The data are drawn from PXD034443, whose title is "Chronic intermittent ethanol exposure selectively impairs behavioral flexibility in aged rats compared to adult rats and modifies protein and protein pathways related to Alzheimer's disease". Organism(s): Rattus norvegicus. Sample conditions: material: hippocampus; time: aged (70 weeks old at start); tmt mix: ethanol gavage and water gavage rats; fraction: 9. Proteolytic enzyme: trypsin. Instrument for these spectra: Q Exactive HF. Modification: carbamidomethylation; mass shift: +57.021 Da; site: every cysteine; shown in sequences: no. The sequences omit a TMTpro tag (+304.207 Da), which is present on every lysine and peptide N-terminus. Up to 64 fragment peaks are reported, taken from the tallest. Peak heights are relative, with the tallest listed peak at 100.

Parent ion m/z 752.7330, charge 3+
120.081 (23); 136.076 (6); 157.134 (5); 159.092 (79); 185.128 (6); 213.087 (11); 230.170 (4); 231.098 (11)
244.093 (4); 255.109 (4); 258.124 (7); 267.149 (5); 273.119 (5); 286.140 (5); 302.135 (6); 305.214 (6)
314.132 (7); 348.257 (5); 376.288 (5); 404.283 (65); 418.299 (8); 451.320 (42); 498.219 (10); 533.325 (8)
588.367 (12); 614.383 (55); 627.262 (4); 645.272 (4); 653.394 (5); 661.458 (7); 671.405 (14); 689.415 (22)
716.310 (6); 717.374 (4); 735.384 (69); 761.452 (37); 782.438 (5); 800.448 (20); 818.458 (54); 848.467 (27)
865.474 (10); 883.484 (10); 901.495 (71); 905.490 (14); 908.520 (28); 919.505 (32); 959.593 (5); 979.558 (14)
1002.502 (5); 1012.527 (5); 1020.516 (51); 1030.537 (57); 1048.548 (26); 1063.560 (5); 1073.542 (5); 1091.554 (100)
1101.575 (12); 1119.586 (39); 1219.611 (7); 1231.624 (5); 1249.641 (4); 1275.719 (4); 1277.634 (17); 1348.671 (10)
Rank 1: IDSDLGDAWAFFYK
Assignment confidence: almost certain, 99%
Mods: only the fixed ones
Chemical formula: C95[13C]14H156N18[15N]4O29
Calculated mass: 2255.1760 Da
Precursor error: +0.5 ppm
Bond coverage: 12 of 13
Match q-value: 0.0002
Precursor neutral mass: 2255.177 Da
Matched peaks: 120.081 (imm. F); 136.076 (imm. Y); 159.092 (imm. W); 244.093 (int(GDA)); 258.124 (int(AW)); 286.140 (int(DLG)); 305.214 (cleaved tag); 418.299 (b1); 451.320 (y1); 533.325 (b2); 614.383 (y2); 717.374 (b4-H2O); 735.384 (b4); 761.452 (y3); 848.467 (b5); 905.490 (b6); 908.520 (y4); 979.558 (y5); 1002.502 (b7-H2O); 1020.516 (b7); 1063.560 (a8); 1073.542 (b8-H2O); 1091.554 (b8); 1249.641 (a9); 1277.634 (b9); 1348.671 (b10)